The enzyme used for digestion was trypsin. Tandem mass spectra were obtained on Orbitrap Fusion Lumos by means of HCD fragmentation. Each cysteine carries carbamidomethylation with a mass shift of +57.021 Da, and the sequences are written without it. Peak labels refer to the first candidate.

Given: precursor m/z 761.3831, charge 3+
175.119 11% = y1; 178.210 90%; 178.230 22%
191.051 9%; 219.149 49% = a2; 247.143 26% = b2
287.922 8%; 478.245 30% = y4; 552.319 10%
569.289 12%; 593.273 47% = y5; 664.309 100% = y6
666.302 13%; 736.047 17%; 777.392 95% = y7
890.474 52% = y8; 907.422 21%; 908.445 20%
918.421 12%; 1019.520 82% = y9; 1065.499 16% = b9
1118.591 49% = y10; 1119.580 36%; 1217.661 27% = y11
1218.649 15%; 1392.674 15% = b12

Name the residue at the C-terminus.
Arginine, i.e. R.

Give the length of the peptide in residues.
20 amino acid residues.

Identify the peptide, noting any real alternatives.
1. VFSEDGTSK[GG]VVEILADMTAR: confident, 99%